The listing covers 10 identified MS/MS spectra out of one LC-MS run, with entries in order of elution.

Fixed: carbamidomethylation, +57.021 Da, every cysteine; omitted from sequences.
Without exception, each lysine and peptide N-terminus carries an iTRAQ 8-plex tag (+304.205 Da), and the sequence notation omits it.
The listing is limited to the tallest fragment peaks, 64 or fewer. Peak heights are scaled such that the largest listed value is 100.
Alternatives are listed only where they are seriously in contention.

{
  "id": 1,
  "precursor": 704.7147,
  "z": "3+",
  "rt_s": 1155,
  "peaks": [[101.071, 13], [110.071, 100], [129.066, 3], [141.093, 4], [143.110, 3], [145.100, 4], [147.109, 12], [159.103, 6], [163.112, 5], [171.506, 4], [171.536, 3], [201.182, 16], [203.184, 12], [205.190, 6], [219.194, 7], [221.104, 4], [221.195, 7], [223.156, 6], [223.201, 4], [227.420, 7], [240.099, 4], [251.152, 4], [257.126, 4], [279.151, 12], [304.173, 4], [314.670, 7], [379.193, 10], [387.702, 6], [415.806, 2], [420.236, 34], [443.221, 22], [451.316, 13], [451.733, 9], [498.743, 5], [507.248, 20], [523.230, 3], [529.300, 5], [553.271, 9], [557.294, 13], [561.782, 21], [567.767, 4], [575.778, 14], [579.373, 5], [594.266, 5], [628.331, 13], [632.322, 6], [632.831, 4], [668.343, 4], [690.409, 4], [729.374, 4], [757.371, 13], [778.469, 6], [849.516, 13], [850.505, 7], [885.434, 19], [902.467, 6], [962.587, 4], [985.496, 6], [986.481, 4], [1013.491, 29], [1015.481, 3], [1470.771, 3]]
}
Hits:
- DHAEQQHIAAQQK (0.99)
Protein match: SOSS complex subunit C (INIP, A0A8C2PKD9); Protein positions: 57-69; Organism: Capra hircus; Neutral mass: 2111.122 Da
Interpreted peaks: {"451.316": "y1", "579.373": "y2", "778.469": "y4", "849.516": "y5", "962.587": "y6", "420.236": "b1", "557.294": "b2", "279.151": "b2 2+", "628.331": "b3", "314.670": "b3 2+", "757.371": "b4", "379.193": "b4 2+", "885.434": "b5", "443.221": "b5 2+", "1013.491": "b6", "507.248": "b6 2+", "575.778": "b7 2+", "632.322": "b8 2+", "690.409": "y3-NH3", "498.743": "b6-NH3 2+", "529.300": "a2", "985.496": "a6", "101.071": "imm. Q", "110.071": "imm. H"}

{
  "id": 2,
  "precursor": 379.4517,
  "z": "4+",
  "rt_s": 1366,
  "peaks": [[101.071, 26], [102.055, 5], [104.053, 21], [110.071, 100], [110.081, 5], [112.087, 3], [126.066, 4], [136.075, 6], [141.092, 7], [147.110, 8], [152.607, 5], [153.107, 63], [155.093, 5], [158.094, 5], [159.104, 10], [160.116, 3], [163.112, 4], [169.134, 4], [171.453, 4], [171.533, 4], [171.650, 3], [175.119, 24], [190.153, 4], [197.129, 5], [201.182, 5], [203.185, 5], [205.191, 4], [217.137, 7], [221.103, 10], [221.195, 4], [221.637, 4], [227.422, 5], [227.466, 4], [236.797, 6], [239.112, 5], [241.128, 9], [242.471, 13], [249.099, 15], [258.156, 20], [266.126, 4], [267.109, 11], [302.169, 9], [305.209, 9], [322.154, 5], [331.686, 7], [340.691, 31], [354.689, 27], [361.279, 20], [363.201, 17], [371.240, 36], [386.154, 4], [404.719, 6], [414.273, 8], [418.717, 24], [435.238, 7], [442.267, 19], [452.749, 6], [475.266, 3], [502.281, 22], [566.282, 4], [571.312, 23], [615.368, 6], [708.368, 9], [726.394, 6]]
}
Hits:
- HEHQLMLM[Oxidation]R (0.98)
Protein match: Paraspeckle component 1 (PSPC1, A0A452EWV1); Protein positions: 310-318; Organism: Capra hircus; Neutral mass: 1513.778 Da
Interpreted peaks: {"175.119": "y1", "322.154": "y2", "435.238": "y3", "566.282": "y4", "442.267": "b1", "221.637": "b1 2+", "571.312": "b2", "708.368": "b3", "354.689": "b3 2+", "236.797": "b3 3+", "418.717": "b4 2+", "475.266": "b5 2+", "158.094": "y1-NH3", "258.156": "y2-CH4SO", "371.240": "y3-CH4SO", "502.281": "y4-CH4SO", "414.273": "a1", "101.071": "imm. Q", "102.055": "imm. E", "104.053": "imm. M", "110.071": "imm. H", "112.087": "imm. R-NH3"}

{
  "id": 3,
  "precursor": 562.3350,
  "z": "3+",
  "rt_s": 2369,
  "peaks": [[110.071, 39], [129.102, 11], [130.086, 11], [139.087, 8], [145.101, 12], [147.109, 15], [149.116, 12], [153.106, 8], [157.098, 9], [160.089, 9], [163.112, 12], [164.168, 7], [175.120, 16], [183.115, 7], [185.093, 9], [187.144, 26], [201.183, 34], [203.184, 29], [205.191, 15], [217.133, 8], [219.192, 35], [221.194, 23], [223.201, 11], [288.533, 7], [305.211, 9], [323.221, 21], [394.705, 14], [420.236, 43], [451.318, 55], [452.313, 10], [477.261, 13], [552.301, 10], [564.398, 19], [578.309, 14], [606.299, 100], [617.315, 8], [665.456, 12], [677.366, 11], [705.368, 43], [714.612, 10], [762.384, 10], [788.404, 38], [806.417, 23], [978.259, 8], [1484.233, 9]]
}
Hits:
- DGEVTLTTLK (0.99)
Neutral mass: 1683.983 Da
Interpreted peaks: {"451.318": "y1", "564.398": "y2", "665.456": "y3", "420.236": "b1", "477.261": "b2", "606.299": "b3", "705.368": "b4", "806.417": "b5", "788.404": "b5-H2O", "578.309": "a3", "305.211": "cleaved tag"}

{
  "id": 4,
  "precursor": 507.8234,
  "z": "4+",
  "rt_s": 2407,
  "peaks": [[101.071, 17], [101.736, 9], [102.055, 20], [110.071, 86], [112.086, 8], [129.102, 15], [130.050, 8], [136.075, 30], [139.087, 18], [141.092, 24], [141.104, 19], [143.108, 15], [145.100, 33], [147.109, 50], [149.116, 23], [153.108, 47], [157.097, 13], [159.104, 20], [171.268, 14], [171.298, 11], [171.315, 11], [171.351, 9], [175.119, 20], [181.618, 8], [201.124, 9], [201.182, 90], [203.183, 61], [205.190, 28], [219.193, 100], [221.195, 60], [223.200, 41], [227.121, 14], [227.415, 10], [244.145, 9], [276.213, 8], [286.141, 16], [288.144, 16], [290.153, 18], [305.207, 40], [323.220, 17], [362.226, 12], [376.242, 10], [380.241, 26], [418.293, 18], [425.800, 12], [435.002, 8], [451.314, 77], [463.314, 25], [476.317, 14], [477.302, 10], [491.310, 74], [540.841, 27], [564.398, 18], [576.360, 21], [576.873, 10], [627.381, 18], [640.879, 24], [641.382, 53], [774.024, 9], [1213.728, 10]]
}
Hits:
- LKTEAEIALK (0.90)
Protein match: Plectin (PLEC, A0A452FMX3); Protein positions: 1453-1462; Organism: Capra hircus; Neutral mass: 2027.264 Da
Interpreted peaks: {"451.314": "y1", "564.398": "y2", "418.293": "b1", "425.800": "b2 2+", "476.317": "b3 2+", "540.841": "b4 2+", "576.360": "b5 2+", "640.879": "b6 2+", "102.055": "imm. E", "305.207": "cleaved tag"}

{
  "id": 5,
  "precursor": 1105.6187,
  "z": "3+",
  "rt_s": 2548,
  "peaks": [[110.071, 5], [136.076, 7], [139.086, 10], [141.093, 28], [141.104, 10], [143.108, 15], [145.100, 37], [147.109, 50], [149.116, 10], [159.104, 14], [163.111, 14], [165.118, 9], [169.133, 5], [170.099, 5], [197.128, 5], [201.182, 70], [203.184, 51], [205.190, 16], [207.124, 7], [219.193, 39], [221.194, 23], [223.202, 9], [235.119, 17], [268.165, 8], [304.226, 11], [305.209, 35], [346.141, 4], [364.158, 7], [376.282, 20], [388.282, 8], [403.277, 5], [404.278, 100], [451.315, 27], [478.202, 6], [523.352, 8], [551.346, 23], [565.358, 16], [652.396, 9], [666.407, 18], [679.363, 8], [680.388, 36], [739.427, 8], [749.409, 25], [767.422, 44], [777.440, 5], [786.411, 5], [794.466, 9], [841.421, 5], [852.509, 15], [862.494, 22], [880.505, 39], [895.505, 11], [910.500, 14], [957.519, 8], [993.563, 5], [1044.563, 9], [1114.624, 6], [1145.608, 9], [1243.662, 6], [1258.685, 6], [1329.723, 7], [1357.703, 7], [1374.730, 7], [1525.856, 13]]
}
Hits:
- VFESLPHENKPVALTSYQTNK (0.99)
Neutral mass: 3313.834 Da
Interpreted peaks: {"451.315": "y1", "565.358": "y2", "666.407": "y3", "794.466": "y4", "957.519": "y5", "1044.563": "y6", "1145.608": "y7", "1258.685": "y8", "1329.723": "y9", "1525.856": "y11", "404.278": "b1", "551.346": "b2", "680.388": "b3", "767.422": "b4", "880.505": "b5", "1114.624": "b7", "1243.662": "b8", "1357.703": "b9", "679.363": "b9 2+", "895.505": "b10 2+", "993.563": "b12 2+", "777.440": "y4-NH3", "749.409": "b4-H2O", "862.494": "b5-H2O", "376.282": "a1", "523.352": "a2", "652.396": "a3", "739.427": "a4", "852.509": "a5", "169.133": "internal PV-CO", "197.128": "internal PV", "207.124": "internal PH-CO", "235.119": "internal PH", "268.165": "internal PVA", "364.158": "internal PHE", "478.202": "internal PHEN", "910.500": "internal PHENK", "110.071": "imm. H", "136.076": "imm. Y", "305.209": "cleaved tag"}

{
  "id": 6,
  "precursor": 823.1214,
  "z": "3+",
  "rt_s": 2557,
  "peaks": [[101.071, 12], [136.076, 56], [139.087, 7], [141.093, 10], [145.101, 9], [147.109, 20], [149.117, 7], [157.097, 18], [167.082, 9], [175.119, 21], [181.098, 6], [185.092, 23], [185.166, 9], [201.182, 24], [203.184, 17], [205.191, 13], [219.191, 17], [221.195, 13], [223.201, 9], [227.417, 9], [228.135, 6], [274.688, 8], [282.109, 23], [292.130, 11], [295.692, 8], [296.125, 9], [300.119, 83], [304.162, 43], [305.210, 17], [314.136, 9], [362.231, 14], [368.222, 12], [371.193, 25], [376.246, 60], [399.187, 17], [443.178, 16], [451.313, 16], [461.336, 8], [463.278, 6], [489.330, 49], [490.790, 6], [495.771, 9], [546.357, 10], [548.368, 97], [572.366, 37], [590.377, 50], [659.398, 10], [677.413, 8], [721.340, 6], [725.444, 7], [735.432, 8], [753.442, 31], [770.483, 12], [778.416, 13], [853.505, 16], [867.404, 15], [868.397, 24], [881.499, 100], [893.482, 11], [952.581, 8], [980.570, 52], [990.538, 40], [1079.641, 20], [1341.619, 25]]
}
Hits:
- AITYQVVPSDVPSEEPK (0.99)
Neutral mass: 2466.342 Da
Interpreted peaks: {"451.313": "y1", "548.368": "y2", "274.688": "y2 2+", "677.413": "y3", "893.482": "y5", "990.538": "y6", "495.771": "y6 2+", "376.246": "b1", "489.330": "b2", "590.377": "b3", "753.442": "b4", "881.499": "b5", "980.570": "b6", "1079.641": "b7", "659.398": "y3-H2O", "572.366": "b3-H2O", "735.432": "b4-H2O", "461.336": "a2", "725.444": "a4", "853.505": "a5", "157.097": "internal PS-CO", "167.082": "internal PS-H2O", "185.092": "internal PS", "228.135": "internal QV", "282.109": "internal PSD-H2O", "292.130": "internal YQ", "296.125": "internal PSE-H2O", "300.119": "internal PSD", "314.136": "internal PSE", "399.187": "internal VPSD", "443.178": "internal PSEE", "101.071": "imm. Q", "136.076": "imm. Y", "305.210": "cleaved tag"}

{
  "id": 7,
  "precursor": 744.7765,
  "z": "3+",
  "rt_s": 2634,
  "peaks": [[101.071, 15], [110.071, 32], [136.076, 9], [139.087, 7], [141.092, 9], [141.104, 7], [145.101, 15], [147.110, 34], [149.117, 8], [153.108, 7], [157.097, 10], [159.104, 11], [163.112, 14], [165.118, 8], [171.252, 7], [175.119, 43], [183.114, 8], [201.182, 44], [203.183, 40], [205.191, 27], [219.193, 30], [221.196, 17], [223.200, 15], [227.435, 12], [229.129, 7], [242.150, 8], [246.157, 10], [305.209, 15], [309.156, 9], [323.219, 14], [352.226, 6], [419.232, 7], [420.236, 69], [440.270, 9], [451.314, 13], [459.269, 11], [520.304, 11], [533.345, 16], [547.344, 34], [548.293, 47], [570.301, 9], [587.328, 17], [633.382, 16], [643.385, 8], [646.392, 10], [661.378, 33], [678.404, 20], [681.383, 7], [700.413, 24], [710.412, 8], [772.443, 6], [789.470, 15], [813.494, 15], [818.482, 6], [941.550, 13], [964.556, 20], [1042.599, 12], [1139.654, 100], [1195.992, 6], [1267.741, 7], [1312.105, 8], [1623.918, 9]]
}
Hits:
- DQLKPTQLLQNVAR (0.99)
Protein match: Myoferlin (MYOF, A0A452EYE1); Protein positions: 1633-1646; Organism: Capra hircus; Neutral mass: 2231.308 Da
Interpreted peaks: {"175.119": "y1", "246.157": "y2", "459.269": "y4", "587.328": "y5", "700.413": "y6", "813.494": "y7", "941.550": "y8", "1042.599": "y9", "1139.654": "y10", "420.236": "b1", "548.293": "b2", "661.378": "b3", "547.344": "b4 2+", "646.392": "b6 2+", "710.412": "b7 2+", "229.129": "y2-NH3", "570.301": "y5-NH3", "520.304": "a2", "633.382": "a3", "242.150": "internal QL", "101.071": "imm. Q"}

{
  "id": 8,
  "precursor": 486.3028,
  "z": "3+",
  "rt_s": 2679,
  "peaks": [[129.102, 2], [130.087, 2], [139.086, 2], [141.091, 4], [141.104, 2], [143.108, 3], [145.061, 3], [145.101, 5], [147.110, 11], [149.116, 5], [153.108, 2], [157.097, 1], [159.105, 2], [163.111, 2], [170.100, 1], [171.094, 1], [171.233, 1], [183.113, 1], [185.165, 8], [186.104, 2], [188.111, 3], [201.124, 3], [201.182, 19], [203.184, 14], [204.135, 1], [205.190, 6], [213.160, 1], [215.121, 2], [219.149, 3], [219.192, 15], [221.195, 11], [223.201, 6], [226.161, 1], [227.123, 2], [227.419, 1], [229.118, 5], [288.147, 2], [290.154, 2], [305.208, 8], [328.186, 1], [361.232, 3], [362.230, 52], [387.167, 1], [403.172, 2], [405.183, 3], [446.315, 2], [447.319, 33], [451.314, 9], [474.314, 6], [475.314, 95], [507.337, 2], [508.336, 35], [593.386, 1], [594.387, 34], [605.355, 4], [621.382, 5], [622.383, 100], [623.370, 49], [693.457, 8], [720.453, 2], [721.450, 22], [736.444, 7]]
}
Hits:
- GLFVIDGK (0.99)
Neutral mass: 1455.887 Da
Interpreted peaks: {"451.314": "y1", "226.161": "y1 2+", "508.336": "y2", "736.444": "y4", "362.230": "b1", "475.314": "b2", "622.383": "b3", "721.450": "b4", "605.355": "y3-H2O", "447.319": "a2", "594.387": "a3", "693.457": "a4", "185.165": "internal VI-CO", "201.124": "internal ID-CO", "213.160": "internal VI", "229.118": "internal ID", "328.186": "internal VID", "305.208": "cleaved tag"}

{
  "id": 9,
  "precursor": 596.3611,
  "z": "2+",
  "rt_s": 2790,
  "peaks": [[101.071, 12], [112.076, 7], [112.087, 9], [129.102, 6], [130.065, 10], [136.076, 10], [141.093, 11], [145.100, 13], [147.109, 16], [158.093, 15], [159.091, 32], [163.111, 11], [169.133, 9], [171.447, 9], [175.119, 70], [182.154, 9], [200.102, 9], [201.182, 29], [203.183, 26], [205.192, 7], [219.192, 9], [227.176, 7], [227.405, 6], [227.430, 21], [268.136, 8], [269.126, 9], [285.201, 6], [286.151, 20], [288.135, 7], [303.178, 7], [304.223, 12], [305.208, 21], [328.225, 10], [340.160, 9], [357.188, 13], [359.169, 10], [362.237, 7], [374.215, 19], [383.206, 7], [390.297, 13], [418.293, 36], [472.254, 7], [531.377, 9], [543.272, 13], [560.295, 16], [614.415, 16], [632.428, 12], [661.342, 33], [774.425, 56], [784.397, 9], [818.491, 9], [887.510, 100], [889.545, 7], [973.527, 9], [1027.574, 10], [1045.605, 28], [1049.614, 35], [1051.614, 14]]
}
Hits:
- ILTWAQR (0.99)
Neutral mass: 1190.708 Da
Interpreted peaks: {"175.119": "y1", "303.178": "y2", "374.215": "y3", "560.295": "y4", "661.342": "y5", "774.425": "y6", "418.293": "b1", "531.377": "b2", "632.428": "b3", "889.545": "b5", "158.093": "y1-NH3", "286.151": "y2-NH3", "357.188": "y3-NH3", "543.272": "y4-NH3", "614.415": "b3-H2O", "390.297": "a1", "200.102": "internal AQ", "288.135": "internal TW", "359.169": "internal TWA", "472.254": "internal LTWA", "101.071": "imm. Q", "112.087": "imm. R-NH3", "159.091": "imm. W"}

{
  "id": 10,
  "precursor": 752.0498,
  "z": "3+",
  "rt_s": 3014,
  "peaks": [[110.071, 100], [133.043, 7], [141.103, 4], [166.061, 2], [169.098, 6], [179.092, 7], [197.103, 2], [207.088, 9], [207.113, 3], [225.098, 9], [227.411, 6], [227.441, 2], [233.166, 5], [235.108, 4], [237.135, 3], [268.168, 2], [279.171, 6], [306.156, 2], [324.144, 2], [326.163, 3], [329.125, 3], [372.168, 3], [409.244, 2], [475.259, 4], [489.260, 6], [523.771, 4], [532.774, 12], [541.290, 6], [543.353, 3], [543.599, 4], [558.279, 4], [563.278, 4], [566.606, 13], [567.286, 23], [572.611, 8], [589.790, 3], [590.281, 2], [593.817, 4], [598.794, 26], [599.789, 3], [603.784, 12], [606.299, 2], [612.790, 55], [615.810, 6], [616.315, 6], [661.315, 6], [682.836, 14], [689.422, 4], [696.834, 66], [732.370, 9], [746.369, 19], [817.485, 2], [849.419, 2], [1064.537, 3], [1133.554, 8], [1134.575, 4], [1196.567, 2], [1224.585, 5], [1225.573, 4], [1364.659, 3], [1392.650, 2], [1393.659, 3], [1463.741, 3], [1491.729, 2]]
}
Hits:
- RVEQCSCPAVHSFIFI (0.99)
Neutral mass: 2253.128 Da
Interpreted peaks: {"279.171": "y2", "689.422": "b3", "817.485": "b4", "409.244": "b4 2+", "489.260": "b5 2+", "1064.537": "b6", "532.774": "b6 2+", "1224.585": "b7", "612.790": "b7 2+", "661.315": "b8 2+", "1392.650": "b9", "696.834": "b9 2+", "1491.729": "b10", "746.369": "b10 2+", "543.353": "b2-NH3", "523.771": "b6-H2O 2+", "603.784": "b7-H2O 2+", "1364.659": "a9", "1463.741": "a10", "141.103": "internal PA-CO", "169.098": "internal PA", "197.103": "internal HS-CO", "207.088": "internal HS-H2O", "207.113": "internal SF-CO", "225.098": "internal HS", "235.108": "internal SF", "237.135": "internal VH", "329.125": "internal CPA", "372.168": "internal HSF", "110.071": "imm. H", "133.043": "imm. C(cam)", "1393.659": "b9 isotope"}

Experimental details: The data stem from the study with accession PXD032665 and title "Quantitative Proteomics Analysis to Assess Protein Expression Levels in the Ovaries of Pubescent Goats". The origin of the sample is Capra hircus. Experimental condition: strain: Anhui white goat; material: ovary; itraq mix: prepubertal and pubertal ovaries. Digest: trypsin. MS instrument: Q Exactive HF.